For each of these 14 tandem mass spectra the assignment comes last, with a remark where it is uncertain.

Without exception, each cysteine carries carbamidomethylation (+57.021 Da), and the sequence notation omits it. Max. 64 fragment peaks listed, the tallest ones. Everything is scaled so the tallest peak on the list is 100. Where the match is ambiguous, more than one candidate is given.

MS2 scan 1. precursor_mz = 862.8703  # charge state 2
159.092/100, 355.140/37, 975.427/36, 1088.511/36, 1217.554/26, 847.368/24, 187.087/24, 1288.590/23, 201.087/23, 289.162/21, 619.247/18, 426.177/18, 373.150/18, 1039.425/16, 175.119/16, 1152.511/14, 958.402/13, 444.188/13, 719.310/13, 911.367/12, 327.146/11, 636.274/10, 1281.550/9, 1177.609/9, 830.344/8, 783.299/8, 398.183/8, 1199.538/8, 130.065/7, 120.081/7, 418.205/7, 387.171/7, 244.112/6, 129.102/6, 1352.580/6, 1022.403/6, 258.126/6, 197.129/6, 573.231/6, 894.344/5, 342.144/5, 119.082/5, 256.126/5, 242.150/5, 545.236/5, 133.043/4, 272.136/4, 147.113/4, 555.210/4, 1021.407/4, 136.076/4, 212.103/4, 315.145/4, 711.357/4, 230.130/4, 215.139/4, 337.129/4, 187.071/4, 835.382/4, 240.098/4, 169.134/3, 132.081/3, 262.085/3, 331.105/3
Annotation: y1 (175.119), y2 (289.162), y3 (418.205), y4 (636.274), y6 (911.367), y7 (1039.425), y8 (1152.511), y9 (1281.550), y10 (1352.580), b2 (187.071), b3 (373.150), b4 (444.188), b5 (573.231), y2-17 (272.136), y4-17 (619.247), y5-64 (719.310), y6-64 (847.368), y6-17 (894.344), y7-64 (975.427), y7-18 (1021.407), y7-17 (1022.403), y8-64 (1088.511), y9-64 (1217.554), y10-64 (1288.590), b3-18 (355.140), b4-18 (426.177), a5 (545.236), internal-AE (201.087), internal-WA-28 (230.130), internal-LQ (242.150), internal-WA (258.126), internal-GWA (315.145), immonium W (159.092)
Match: EGWAELQQM[Oxidation]W[Dioxidation]ENR
Confidence: fairly high, 90%

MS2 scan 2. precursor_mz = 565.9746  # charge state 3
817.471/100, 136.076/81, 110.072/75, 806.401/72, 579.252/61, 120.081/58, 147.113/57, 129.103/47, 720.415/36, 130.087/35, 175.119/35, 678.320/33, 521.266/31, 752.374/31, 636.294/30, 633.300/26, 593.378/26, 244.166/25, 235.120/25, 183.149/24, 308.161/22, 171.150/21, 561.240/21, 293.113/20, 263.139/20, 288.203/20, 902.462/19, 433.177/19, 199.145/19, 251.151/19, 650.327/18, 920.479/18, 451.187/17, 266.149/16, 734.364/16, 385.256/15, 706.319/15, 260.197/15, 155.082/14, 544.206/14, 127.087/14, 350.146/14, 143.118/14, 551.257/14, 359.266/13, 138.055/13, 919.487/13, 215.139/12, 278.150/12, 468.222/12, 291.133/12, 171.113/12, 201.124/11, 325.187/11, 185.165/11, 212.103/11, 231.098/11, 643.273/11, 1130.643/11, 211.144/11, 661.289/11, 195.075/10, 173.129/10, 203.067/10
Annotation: -
Match: no confident match

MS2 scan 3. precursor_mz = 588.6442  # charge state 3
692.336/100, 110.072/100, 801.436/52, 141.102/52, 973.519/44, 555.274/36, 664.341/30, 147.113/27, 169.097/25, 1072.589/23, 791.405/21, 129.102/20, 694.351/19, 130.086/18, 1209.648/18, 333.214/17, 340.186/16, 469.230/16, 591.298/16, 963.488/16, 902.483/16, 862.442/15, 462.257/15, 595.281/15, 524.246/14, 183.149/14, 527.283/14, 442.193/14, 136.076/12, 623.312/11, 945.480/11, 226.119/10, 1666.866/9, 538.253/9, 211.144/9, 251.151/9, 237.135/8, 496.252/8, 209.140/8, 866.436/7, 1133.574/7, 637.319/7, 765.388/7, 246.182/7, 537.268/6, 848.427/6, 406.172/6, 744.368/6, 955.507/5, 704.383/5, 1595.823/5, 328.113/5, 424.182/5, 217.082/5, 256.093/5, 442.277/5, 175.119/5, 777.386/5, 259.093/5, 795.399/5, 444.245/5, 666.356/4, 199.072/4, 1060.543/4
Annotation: y1 (147.113), y2 (246.182), y3 (333.214), y4 (462.257), y5 (591.298), y6 (704.383), y7 (801.436), y8 (902.483), y9 (973.519), y10 (1072.589), y11 (1209.648), y15 (1595.823), y16 (1666.866), b2 (169.097), b3 (226.119), b5 (442.193), b6 (555.274), b7 (692.336), b8 (791.405), b9 (862.442), b10 (963.488), b11 (1060.543), y1-18 (129.102), y1-17 (130.086), y4-18 (444.245), y9-18 (955.507), b5-18 (424.182), b6-18 (537.268), b10-18 (945.480), a2 (141.102), a6 (527.283), a7 (664.341), internal-PI-28 (183.149), internal-SE-18 (199.072), internal-HV-28 (209.140), internal-PI (211.144), internal-SE (217.082), internal-HV (237.135), internal-LH (251.151), internal-EE (259.093), internal-PIE (340.186), internal-PIEE (469.230), immonium H (110.072)
Match: PAGSELHVATPIEESVK
Confidence: high, 99%

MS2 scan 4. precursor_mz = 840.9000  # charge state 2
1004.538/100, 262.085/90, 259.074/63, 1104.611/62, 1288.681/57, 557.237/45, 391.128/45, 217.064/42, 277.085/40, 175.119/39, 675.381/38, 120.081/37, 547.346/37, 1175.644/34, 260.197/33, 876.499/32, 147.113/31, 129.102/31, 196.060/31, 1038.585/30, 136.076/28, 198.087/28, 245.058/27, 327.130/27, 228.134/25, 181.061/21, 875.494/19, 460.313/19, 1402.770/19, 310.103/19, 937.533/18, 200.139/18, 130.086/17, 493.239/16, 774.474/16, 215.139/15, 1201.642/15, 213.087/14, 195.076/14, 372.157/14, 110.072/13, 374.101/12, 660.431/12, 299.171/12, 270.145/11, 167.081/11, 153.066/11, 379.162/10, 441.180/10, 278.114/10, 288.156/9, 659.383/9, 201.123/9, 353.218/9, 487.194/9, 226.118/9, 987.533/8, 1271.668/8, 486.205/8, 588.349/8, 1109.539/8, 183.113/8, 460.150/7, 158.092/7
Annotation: y1 (147.113), y2 (260.197), y4 (460.313), y5 (547.346), y6 (660.431), y7 (774.474), y8 (937.533), y9 (1038.585), y10 (1201.642), y11 (1288.681), b2 (262.085), b3 (391.128), y1-18 (129.102), y1-17 (130.086), y11-17 (1271.668), b2-64 (198.087), b2-17 (245.058), b3-64 (327.130), b3-17 (374.101), b4-18 (460.150), internal-STV-18 (270.145), internal-STV (288.156), internal-TYN (379.162), immonium Y (136.076)
Match: M[Oxidation]NESYTYNISTVLK as its M+2 isotope
Confidence: fairly high, 90%

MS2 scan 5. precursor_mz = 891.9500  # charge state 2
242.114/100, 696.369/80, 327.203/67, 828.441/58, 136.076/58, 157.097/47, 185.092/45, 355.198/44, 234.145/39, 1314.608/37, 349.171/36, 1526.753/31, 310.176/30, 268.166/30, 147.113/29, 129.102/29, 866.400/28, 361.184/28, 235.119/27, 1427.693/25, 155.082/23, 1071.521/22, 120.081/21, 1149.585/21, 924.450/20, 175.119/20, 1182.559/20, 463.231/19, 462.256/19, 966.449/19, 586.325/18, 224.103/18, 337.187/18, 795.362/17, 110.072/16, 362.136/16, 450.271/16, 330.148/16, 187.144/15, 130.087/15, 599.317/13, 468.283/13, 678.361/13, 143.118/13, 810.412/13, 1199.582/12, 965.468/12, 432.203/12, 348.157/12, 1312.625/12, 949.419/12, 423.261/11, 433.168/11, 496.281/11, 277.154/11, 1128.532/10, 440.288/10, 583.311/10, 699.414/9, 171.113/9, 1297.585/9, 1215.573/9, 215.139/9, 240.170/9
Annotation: y1 (147.113), y2 (234.145), y3 (349.171), y4 (462.256), y5 (599.317), y6 (696.369), y7 (810.412), y8 (924.450), y9 (1071.521), y10 (1199.582), y11 (1314.608), y12 (1427.693), b2 (185.092), b3 (242.114), b4 (355.198), b5 (468.283), b6 (583.311), y1-18 (129.102), y1-17 (130.087), y6-18 (678.361), y10-17 (1182.559), y11-17 (1297.585), b3-18 (224.103), b4-18 (337.187), b5-18 (450.271), a2 (157.097), a4 (327.203), a5 (440.288), internal-GL-28 (143.118), internal-PG (155.082), internal-GL (171.113), internal-PH (235.119), internal-PGL (268.166), internal-PHID (463.231), immonium H (110.072), immonium F (120.081)
Match: SPGLLDQFNNPHIDSK as its M+1 isotope
Confidence: high, 99%

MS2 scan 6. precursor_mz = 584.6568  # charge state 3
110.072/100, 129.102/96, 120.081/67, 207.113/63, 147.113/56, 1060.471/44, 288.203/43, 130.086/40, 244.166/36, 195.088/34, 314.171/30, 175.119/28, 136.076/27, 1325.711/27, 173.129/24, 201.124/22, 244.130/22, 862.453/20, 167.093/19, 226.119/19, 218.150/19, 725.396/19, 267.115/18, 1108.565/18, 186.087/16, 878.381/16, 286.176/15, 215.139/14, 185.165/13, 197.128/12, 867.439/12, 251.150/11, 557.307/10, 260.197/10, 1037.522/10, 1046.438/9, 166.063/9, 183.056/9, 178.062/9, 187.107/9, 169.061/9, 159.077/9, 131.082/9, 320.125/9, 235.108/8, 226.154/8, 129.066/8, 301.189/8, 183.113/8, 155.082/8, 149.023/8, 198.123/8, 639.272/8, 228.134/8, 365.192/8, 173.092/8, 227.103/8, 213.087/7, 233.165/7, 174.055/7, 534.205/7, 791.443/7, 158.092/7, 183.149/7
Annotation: -
Match: no reliable match

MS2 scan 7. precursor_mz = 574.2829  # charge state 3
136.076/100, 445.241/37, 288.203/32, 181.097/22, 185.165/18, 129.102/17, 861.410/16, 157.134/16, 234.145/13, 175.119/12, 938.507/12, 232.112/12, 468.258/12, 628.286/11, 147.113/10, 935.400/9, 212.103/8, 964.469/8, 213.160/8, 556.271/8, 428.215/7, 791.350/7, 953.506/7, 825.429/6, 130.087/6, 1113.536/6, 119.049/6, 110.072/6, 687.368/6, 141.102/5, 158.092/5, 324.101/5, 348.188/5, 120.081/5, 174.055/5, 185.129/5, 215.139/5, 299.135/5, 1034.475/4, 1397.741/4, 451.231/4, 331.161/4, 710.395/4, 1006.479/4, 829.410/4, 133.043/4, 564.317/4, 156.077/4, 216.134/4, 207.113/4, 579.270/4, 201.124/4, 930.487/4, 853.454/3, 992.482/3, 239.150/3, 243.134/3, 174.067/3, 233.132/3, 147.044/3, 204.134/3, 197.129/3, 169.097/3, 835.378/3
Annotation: y1 (147.113), y2 (234.145), y3 (348.188), y4 (445.241), y6 (687.368), y9 (930.487), y13 (1397.741), b2 (324.101), b4 (579.270), b6 (791.350), b8 (935.400), b9 (1034.475), y1-18 (129.102), y1-17 (130.087), y2-18 (216.134), y3-17 (331.161), y4-17 (428.215), y5-18 (556.271), a9 (1006.479), internal-VL-28 (185.165), internal-PN (212.103), internal-VL (213.160), internal-LE-28 (215.139), internal-LE (243.134), internal-PNS (299.135), internal-VRPN[Deamidated] (468.258), immonium C(cam) (133.043), immonium Y (136.076)
Match: YCVRPN[Deamidated]SGVLEPNSK
Confidence: fairly high, 95%

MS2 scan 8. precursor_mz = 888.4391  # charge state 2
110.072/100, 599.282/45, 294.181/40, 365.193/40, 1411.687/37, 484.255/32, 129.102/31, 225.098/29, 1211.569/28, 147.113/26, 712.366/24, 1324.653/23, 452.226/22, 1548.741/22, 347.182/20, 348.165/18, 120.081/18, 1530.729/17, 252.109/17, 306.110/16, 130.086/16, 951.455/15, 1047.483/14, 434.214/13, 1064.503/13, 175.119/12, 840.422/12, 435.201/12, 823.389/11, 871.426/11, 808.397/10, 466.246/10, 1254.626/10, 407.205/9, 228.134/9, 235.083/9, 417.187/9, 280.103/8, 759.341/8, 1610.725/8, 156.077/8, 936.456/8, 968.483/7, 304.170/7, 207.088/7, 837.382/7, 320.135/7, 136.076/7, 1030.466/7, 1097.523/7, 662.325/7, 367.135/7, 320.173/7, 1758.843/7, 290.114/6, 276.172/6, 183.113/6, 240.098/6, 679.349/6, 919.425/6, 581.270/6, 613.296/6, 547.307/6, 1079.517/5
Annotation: y1 (147.113), y2 (294.181), y3 (484.255), y4 (599.282), y5 (712.366), y6 (840.422), y7 (968.483), y8 (1097.523), y9 (1211.569), y10 (1324.653), y11 (1411.687), y12 (1548.741), b2 (228.134), b3 (365.193), b4 (452.226), b6 (679.349), b7 (808.397), b8 (936.456), b9 (1064.503), y1-18 (129.102), y1-17 (130.086), y2-18 (276.172), y3-18 (466.246), y4-18 (581.270), y7-17 (951.455), y8-18 (1079.517), y12-18 (1530.729), b3-18 (347.182), b3-17 (348.165), b4-18 (434.214), b4-17 (435.201), b6-17 (662.325), b8-17 (919.425), b9-17 (1047.483), internal-HS-18 (207.088), internal-HS (225.098), internal-NH (252.109), internal-DW[Trp->Kynurenin] (306.110), immonium H (110.072), immonium F (120.081)
Match: LNHSLNEQQIDW[Trp->Kynurenin]FK
Confidence: fairly high, 90%
Source protein: Aconitate hydratase, mitochondrial (LOC118264042, A0A9R0CX38) | Position in protein: 760-773

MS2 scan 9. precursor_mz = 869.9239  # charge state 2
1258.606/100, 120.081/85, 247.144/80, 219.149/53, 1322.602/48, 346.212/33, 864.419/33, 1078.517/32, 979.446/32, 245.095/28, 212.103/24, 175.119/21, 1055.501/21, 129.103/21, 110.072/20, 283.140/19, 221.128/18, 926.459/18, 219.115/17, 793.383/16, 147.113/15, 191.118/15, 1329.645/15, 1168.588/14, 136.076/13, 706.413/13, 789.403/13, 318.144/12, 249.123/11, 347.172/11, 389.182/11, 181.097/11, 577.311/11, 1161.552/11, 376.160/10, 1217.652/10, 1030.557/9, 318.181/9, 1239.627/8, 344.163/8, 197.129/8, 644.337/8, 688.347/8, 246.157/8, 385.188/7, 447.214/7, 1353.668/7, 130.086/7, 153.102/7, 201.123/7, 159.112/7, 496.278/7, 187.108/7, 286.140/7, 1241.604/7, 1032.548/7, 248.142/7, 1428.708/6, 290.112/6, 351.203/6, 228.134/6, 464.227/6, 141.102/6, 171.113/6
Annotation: y1 (175.119), y3 (464.227), y4 (577.311), y6 (793.383), y7 (864.419), y8 (979.446), y9 (1078.517), y11 (1322.602), b2 (247.144), b3 (346.212), y2-17 (376.160), y5-18 (688.347), y10-64 (1161.552), y11-64 (1258.606), y12-64 (1329.645), y13-64 (1428.708), a2 (219.149), internal-VA (171.113), internal-PM[Oxidation] (245.095), internal-VDA (286.140), internal-AW[Dioxidation] (290.112), internal-PM[Oxidation]V (344.163), immonium F (120.081)
Match: FVVAPM[Oxidation]VDASELAW[Dioxidation]R
Confidence: fairly high, 85%

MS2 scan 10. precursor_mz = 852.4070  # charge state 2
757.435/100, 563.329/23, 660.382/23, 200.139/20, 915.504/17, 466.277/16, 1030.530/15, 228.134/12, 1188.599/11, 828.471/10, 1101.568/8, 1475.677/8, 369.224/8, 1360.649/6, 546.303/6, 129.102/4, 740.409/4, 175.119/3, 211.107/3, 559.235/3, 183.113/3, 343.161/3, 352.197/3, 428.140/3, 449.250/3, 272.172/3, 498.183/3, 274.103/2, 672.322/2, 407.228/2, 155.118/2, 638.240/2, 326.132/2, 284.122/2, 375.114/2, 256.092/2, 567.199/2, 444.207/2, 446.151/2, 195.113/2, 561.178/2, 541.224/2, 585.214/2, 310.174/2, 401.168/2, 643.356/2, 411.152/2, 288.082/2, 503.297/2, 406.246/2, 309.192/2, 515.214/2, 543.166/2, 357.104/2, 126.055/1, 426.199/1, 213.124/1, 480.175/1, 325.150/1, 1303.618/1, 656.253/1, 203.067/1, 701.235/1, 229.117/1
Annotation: y1 (175.119), y2 (272.172), y3 (369.224), y4 (466.277), y5 (563.329), y6 (660.382), y7 (757.435), y8 (828.471), y9 (915.504), y10 (1030.530), y11 (1101.568), y12 (1188.599), y13 (1303.618), y14 (1360.649), y15 (1475.677), b2 (228.134), b3 (343.161), b5 (515.214), y3-17 (352.197), y4-17 (449.250), y5-17 (546.303), y6-17 (643.356), y7-17 (740.409), b2-17 (211.107), b3-18 (325.150), b3-17 (326.132), b5-17 (498.183), b6-17 (585.214), b7-17 (656.253), a2 (200.139), internal-PP (195.113), internal-DS (203.067), internal-LD (229.117), internal-DSA-18 (256.092), internal-DSA (274.103), internal-DGD (288.082), internal-DGDS (375.114), internal-LDGD (401.168)
Match: NLDGDSADSAPPPPPPR as its M+1 isotope
Confidence: high, 99%

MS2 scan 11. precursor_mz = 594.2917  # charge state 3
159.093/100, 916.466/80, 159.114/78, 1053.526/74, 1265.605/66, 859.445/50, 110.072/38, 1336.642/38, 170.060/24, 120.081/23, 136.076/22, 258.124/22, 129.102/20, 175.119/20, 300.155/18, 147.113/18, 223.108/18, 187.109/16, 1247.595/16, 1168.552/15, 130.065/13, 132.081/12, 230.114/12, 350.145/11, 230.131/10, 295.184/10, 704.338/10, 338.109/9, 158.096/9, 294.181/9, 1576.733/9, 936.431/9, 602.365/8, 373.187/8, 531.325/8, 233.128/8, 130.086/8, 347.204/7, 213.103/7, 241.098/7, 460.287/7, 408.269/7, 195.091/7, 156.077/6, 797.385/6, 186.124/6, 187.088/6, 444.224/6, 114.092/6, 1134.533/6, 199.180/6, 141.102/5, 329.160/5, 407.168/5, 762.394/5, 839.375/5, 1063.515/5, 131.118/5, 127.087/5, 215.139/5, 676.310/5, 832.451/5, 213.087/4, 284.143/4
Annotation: y1 (175.119), y3 (347.204), y4 (460.287), y5 (531.325), y6 (602.365), y7 (762.394), y8 (859.445), y9 (916.466), y10 (1053.526), y11 (1168.552), y12 (1265.605), y13 (1336.642), y14(2+) (704.338), y15(2+) (797.385), b2 (187.109), b3 (373.187), b4 (444.224), y12-18 (1247.595), y15-17 (1576.733), a2 (159.114), internal-PD (213.087), internal-WA-28 (230.131), internal-WA (258.124), internal-WAA (329.160), internal-PDH (350.145), internal-PDHG (407.168), immonium H (110.072), immonium W (159.093)
Match: SVWAAPDHGPCAALATR as its M+1 isotope
Confidence: high, 99%

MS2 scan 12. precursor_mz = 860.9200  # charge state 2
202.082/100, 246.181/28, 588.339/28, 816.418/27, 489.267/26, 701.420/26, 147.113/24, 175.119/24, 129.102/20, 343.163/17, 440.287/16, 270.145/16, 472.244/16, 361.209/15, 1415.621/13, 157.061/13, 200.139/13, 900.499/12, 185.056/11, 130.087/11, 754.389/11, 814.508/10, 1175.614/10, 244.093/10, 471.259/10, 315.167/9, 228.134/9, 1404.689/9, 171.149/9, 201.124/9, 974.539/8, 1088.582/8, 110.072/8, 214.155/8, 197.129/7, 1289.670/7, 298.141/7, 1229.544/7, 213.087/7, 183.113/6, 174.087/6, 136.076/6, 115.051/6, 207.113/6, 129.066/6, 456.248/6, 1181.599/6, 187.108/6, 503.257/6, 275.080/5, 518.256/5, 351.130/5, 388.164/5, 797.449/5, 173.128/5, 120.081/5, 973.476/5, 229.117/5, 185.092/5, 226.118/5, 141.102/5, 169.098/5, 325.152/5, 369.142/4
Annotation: y1 (147.113), y2 (246.181), y3 (361.209), y4 (489.267), y5 (588.339), y6 (701.420), y7 (814.508), y8 (974.539), y9 (1088.582), y10 (1175.614), y11 (1289.670), y12 (1404.689), y14(2+) (816.418), b2 (202.082), b3 (315.167), y1-18 (129.102), y1-17 (130.087), y4-18 (471.259), y4-17 (472.244), b2-17 (185.056), b3-17 (298.141), a2 (174.087), internal-NI-28 (200.139), internal-ID-28 (201.124), internal-NI (228.134), internal-ID (229.117), internal-QD (244.093), internal-NC (275.080), internal-NID (343.163), internal-NCI (388.164), internal-LVQD (456.248)
Match: SNIDNSNCILVQDVK as its M+2 isotope
Confidence: fairly high, 85%

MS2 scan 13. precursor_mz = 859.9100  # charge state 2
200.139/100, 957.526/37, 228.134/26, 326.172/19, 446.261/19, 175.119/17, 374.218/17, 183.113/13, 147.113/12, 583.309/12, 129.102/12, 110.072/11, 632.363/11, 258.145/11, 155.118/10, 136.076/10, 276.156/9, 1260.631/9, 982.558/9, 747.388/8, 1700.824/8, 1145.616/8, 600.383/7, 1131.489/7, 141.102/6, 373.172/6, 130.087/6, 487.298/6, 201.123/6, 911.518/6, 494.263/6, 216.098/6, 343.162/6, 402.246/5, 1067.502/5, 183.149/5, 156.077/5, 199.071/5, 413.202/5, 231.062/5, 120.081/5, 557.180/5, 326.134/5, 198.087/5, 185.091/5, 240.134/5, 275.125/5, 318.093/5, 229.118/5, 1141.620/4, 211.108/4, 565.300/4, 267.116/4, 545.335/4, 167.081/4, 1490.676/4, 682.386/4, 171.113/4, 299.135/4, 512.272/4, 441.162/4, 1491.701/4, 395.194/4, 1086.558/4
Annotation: y1 (147.113), y2 (276.156), y4 (446.261), y5 (545.335), y6 (632.363), y7 (747.388), y9 (957.526), y12 (1260.631), y14 (1490.676), b2 (228.134), b3 (343.162), y1-18 (129.102), y1-17 (130.087), y2-18 (258.145), b2-17 (211.108), b3-17 (326.134), b4-17 (441.162), a2 (200.139), internal-VA (171.113), internal-ID-28 (201.123), internal-ID (229.118), internal-DD (231.062), internal-DDS (318.093), internal-PID (326.172), internal-DSVA (373.172), internal-PIDS (413.202), internal-PIDSV (512.272), internal-PIDSVA (583.309)
Match: NIDDSSEPIDSVAVEK as its M+1 isotope
Confidence: high, 99%
Source protein: Uncharacterized protein LOC118265928 (LOC118265928, A0A9R0EV11) | Position in protein: 333-348

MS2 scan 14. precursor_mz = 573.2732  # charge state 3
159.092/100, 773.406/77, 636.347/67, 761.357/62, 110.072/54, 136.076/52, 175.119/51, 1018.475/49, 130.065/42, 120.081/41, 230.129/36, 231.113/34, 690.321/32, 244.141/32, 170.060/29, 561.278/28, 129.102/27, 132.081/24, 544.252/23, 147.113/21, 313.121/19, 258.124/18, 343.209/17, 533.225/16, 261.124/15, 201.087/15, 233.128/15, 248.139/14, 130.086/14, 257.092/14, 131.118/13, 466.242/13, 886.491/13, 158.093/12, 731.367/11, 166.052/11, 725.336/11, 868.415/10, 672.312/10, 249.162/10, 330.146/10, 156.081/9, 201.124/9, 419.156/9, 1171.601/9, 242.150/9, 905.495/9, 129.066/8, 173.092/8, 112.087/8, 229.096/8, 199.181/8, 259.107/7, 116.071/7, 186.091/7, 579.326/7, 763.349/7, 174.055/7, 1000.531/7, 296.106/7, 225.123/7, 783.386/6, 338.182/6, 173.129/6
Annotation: y1 (175.119), y2 (338.182), y3 (466.242), y4 (579.326), y5 (636.347), y6 (773.406), y7 (886.491), y8 (1000.531), y10 (1171.601), y1-17 (158.093), b10-17(2+) (533.225), b14-18(2+) (763.349), immonium H (110.072), immonium R-17 (112.087), immonium Y (136.076), immonium W (159.092)
Match: WSTGN[Deamidated]GNNLHGIQYR
Confidence: fairly high, 85%

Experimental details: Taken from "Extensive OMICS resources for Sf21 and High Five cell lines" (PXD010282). Species in the dataset: Spodoptera frugiperda and Trichoplusia ni. Digestion: trypsin. Fragment m/z values are singly charged equivalents where a charge could be assigned, and as recorded otherwise.